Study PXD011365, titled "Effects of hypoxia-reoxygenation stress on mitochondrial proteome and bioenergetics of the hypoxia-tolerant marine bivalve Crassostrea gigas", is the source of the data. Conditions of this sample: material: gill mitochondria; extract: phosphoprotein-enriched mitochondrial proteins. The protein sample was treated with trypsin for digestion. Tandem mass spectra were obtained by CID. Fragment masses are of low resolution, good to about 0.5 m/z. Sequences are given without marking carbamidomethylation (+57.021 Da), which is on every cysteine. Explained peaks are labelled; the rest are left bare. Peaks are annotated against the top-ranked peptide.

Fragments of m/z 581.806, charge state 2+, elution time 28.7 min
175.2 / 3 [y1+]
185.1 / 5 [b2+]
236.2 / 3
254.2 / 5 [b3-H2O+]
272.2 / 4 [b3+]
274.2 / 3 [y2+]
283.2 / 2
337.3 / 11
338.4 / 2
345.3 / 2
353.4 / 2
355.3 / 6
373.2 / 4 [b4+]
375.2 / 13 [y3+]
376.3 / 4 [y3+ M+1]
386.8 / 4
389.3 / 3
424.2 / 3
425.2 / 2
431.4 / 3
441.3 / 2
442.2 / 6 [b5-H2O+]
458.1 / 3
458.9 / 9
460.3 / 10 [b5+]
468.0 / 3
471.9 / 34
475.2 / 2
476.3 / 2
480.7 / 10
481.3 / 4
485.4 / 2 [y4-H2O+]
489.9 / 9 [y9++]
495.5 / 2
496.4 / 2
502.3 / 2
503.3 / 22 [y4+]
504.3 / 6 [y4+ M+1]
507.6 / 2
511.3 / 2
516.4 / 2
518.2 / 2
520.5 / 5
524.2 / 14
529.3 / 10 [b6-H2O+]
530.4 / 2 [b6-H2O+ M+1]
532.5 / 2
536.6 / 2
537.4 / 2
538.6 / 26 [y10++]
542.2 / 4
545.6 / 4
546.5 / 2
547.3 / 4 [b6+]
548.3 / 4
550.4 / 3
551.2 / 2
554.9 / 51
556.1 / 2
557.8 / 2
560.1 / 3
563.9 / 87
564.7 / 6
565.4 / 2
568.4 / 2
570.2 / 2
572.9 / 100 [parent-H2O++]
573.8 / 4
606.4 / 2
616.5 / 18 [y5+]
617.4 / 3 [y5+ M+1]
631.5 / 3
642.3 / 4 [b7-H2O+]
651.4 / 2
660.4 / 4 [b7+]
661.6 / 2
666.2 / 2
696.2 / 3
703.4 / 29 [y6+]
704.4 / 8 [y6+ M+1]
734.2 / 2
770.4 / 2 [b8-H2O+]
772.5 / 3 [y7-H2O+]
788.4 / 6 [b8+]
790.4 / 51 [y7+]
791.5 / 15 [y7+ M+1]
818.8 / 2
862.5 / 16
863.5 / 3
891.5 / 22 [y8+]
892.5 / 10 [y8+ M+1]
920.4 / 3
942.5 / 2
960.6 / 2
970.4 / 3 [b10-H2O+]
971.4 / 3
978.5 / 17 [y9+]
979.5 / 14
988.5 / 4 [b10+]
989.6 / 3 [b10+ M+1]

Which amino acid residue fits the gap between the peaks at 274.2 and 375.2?
Difference 101.0, in line with threonine (T) (residue mass 101.0).

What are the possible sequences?
SPSTSSIQTVR (99%)